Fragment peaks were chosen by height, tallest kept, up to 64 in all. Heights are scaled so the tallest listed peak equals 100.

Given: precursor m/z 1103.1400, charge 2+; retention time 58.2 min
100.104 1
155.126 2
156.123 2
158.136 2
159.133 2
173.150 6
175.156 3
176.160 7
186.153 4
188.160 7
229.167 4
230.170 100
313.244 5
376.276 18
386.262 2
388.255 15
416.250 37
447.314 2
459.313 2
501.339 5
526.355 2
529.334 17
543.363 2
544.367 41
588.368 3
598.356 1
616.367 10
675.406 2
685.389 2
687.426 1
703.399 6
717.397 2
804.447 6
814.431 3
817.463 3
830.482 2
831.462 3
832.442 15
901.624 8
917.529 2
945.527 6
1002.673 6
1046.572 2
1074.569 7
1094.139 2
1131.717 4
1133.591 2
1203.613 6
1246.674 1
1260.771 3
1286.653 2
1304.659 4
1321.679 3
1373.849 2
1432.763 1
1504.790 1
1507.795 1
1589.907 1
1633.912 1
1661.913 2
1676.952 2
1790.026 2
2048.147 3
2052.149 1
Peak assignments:
376.28	y1 +K[TMT6plex]
447.31	y2 +A
544.37	y3 +P
901.62	y4 +K[TMT6plex]
1002.67	y5 +T
1131.72	y6 +E
1373.85	y8 +IE
687.43	y8 2+
1589.91	y10 +SE
1676.95	y11 +S
1790.03	y12 +L
416.25	b1 +[TMT6plex]-W
529.33	b2 +L
616.37	b3 +S
703.40	b4 +S
832.44	b5 +E
945.53	b6 +I
1074.57	b7 +E
1203.61	b8 +E
1304.66	b9 +T
1661.91	b10 +K[TMT6plex]
831.46	b10 2+
526.36	y3-H2O
598.36	b3-H2O
685.39	b4-H2O
814.43	b5-H2O
1286.65	b9-H2O
388.26	a1
501.34	a2
588.37	a3
675.41	a4
804.45	a5
917.53	a6
1046.57	a7
1633.91	a10
1094.14	parent-H2O 2+
459.31	int. TK[TMT6plex]
717.40	int. EETK[TMT6plex]
230.17	intact tag
Peptide call: [TMT6plex]-WLSSEIEETK[TMT6plex]PAK[TMT6plex]
Confidence in the match: 99%
Close rivals: nothing close
Modified residues: a TMT 6/10/11-plex tag on the N-terminus, a TMT 6/10/11-plex tag on K10 and a TMT 6/10/11-plex tag on K13
Share of listed intensity explained: 83%
Protein: NADH dehydrogenase [ubiquinone] 1 alpha subcomplex subunit 9, mitochondrial (Ndufa9, Q9DC69)
Residues: 361-373
Protein's organism: Mus musculus

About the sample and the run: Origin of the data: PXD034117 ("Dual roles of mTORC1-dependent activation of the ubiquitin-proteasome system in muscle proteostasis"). Taxonomy: Mus musculus. Sample details: material: skeletal muscle. The protein sample was treated with trypsin for digestion. The instrument was Q Exactive HF.